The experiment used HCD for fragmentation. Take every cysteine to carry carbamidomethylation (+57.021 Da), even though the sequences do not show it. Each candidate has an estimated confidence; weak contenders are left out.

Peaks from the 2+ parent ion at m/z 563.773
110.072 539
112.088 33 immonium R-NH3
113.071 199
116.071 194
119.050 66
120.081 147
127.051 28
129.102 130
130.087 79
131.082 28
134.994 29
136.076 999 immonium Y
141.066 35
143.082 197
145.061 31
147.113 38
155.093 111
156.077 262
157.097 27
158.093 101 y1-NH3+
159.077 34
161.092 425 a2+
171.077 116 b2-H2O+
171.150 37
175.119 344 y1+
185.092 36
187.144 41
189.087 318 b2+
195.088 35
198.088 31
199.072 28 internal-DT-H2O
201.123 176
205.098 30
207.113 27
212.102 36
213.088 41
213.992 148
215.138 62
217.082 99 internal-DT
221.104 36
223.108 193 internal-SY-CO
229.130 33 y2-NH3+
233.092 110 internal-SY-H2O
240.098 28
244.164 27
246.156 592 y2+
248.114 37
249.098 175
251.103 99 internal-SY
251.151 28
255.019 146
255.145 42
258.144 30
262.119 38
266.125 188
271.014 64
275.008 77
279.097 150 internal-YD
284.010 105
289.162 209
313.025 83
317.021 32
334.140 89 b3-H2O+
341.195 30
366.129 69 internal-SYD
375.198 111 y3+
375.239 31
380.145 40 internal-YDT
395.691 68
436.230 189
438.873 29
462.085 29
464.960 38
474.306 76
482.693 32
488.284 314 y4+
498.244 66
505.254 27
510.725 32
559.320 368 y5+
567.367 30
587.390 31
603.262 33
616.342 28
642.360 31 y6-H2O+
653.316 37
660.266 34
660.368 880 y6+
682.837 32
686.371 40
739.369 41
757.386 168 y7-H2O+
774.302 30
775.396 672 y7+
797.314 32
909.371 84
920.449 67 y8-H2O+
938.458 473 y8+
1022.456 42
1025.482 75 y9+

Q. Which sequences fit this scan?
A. TSYDTALEAR
Chance of being right: 0.99
Also possible: n/a

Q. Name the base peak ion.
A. The peak at m/z 136.076 is the ion immonium Y, which here means the immonium ion of tyrosine.

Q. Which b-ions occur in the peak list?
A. b2.

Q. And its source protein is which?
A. Angiomotin (AMOT, Q4VCS5), residues 717 to 726.

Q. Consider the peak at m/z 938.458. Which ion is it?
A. The peak at m/z 938.458 comes from y8+, that is, the last 8 residues (YDTALEAR), charge 1+.